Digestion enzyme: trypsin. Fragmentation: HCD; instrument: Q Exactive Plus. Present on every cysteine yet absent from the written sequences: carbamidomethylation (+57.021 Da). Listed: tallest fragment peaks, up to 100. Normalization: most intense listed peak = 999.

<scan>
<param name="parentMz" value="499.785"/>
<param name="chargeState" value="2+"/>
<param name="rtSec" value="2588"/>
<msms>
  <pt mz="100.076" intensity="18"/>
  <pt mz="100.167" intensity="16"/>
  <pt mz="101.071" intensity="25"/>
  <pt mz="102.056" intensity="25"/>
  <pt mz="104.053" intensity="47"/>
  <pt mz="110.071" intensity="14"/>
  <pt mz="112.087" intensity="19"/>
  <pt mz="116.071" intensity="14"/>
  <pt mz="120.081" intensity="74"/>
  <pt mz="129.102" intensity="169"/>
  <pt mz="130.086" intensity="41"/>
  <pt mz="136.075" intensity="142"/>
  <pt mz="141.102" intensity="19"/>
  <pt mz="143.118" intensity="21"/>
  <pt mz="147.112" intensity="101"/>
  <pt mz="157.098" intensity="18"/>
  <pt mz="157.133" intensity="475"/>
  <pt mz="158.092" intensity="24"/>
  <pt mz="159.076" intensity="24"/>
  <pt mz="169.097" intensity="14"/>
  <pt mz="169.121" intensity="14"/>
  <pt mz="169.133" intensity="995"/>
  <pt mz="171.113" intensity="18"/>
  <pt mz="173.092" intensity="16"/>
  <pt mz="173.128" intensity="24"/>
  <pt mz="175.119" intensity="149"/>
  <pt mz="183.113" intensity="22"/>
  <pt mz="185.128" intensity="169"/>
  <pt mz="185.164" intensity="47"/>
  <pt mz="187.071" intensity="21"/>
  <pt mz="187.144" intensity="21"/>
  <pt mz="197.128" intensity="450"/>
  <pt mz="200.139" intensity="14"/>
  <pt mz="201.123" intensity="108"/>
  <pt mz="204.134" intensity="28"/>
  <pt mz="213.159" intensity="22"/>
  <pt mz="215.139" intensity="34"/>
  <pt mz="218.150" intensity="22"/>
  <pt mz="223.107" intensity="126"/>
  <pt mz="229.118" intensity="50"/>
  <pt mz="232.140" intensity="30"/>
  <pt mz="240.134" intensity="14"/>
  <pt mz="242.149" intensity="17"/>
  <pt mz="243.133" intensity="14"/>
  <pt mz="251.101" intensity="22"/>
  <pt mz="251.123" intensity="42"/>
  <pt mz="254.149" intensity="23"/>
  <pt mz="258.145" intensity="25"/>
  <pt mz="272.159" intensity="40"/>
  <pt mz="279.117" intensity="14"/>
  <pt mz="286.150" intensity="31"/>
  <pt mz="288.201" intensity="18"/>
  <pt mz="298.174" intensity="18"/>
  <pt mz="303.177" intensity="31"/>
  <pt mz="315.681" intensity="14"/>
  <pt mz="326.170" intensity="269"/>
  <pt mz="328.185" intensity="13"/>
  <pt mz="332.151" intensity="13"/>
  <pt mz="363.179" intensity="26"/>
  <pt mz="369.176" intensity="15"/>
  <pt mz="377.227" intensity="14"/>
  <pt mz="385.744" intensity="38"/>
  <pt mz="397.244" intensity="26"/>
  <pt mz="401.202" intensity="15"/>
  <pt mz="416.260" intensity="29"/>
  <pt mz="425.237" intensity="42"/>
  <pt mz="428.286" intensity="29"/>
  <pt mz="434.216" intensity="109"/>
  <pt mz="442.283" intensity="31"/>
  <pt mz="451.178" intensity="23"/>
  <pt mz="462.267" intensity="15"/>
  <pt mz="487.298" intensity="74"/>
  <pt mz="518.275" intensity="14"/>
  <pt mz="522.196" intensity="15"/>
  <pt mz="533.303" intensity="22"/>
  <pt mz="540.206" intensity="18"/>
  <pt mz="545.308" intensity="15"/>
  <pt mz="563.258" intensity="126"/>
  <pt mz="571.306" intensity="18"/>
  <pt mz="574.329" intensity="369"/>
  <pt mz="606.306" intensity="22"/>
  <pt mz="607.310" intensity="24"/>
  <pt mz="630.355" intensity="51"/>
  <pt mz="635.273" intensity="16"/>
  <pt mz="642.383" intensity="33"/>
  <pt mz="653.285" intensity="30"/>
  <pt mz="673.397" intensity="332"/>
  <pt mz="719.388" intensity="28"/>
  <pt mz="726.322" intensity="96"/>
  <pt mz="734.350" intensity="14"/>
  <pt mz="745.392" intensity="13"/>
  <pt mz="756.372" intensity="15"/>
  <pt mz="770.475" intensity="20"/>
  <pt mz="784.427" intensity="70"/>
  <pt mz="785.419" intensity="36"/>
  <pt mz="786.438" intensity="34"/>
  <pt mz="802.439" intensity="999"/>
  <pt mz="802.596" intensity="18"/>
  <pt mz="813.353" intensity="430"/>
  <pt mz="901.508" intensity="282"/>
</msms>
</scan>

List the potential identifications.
{"PVEVSALQR": "99%"}

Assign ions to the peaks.
802.439 y7+ | 169.133 a2+ | 157.133 internal AL-CO | 197.128 b2+ | 574.329 y5+ | 673.397 y6+ | 901.508 y8+ | 326.170 b3+ | 185.128 internal AL | 175.119 y1+ | 201.123 internal VE-CO | 487.298 y4+ | 784.427 y7-H2O+ | 229.118 internal VE | 425.237 b4+ | 272.159 internal SAL | 785.419 y7-NH3+ | 286.150 y2-NH3+ | 303.177 y2+ | 416.260 y3+ | 397.244 a4+ | 101.071 imm(Q) | 102.056 imm(E) | 258.145 internal VSA | 159.076 internal SA | 158.092 y1-NH3+ | 254.149 internal SAL-H2O | 112.087 imm(R-NH3) | 298.174 a3+ | 242.149 internal LQ | 240.134 internal VSA-H2O | 328.185 internal VEV

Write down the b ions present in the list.
b2, b3 and b4.